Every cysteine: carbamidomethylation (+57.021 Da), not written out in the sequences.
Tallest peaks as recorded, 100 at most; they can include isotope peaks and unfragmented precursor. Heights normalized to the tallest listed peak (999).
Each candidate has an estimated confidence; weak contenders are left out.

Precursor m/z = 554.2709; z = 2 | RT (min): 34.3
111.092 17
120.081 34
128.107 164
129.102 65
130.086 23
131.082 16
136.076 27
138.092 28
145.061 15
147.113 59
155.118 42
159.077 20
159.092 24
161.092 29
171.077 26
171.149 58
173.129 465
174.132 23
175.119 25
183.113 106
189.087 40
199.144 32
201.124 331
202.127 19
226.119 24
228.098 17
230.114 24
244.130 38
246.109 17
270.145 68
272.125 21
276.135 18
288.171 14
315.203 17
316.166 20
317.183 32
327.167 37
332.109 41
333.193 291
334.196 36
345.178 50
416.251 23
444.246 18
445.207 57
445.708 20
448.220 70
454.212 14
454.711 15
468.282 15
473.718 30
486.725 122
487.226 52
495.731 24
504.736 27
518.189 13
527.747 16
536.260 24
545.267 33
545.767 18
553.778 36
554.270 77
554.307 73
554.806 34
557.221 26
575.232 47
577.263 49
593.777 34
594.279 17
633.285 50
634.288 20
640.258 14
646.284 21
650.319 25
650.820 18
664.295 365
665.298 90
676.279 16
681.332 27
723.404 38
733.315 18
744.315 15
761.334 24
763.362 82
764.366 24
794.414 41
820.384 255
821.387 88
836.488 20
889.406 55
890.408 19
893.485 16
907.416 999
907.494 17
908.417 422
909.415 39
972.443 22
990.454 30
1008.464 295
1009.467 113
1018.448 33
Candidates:
  VTSGVSEDWK (0.99)
Modifications: none | Molecular formula: C48H74N12O18 | Theoretical neutral mass: 1106.5244 Da | Mass error: +2.6 ppm | Bonds covered: 9 of 9 | Protein: NADH-ubiquinone oxidoreductase 75 kDa subunit, mitochondrial (Ndufs1, G3HDL7) | Protein's organism: Cricetulus griseus | Precursor neutral mass: 1106.527 Da | Order taken from the database: none
Matched peaks: 147.113: y1, 333.193: y2, 448.220: y3, 577.263: y4, 664.295: y5, 763.362: y6, 820.384: y7, 907.416: y8, 454.212: y8++, 1008.464: y9, 504.736: y9++, 201.124: b2, 345.178: b4, 444.246: b5, 129.102: y1-H2O, 130.086: y1-NH3, 316.166: y2-NH3, 646.284: y5-H2O, 889.406: y8-H2O, 445.207: y8-H2O++, 990.454: y9-H2O, 495.731: y9-H2O++, 183.113: b2-H2O, 270.145: b3-H2O, 327.167: b4-H2O, 173.129: a2, 317.183: a4, 416.251: a5, 545.267: parent-H2O++, 554.270: parent++, 145.061: int(SG), 161.092: int(TS-CO), 171.077: int(TS-H2O), 189.087: int(TS), 226.119: int(SGV-H2O), 228.098: int(TSG-H2O), 244.130: int(SGV), 246.109: int(TSG), 332.109: int(SED), 518.189: int(SEDW), 159.092: Imm-W, 174.132: a2 isotope, 202.127: b2 isotope, 334.196: y2 isotope, 445.708: y8-H2O++ isotope, 454.711: y8++ isotope, 545.767: parent-H2O++ isotope, 665.298: y5 isotope, 764.366: y6 isotope, 821.387: y7 isotope, 890.408: y8-H2O isotope, 908.417: y8 isotope, 909.415: y8 2nd isotope, 1009.467: y9 isotope

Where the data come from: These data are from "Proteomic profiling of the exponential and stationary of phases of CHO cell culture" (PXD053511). organism=Cricetulus griseus. The sample: strain: CHO-K1GS (non-antibody producing); material: cell pellet; medium: CD FortiCHO with 4 mM L-glutamine; treatment: cycloheximide before harvest; dose: 100 µg/ml for 5 min; time: 96 h (exponential phase). Proteolytic enzyme: trypsin. MS/MS on Orbitrap Eclipse, fragmentation by HCD.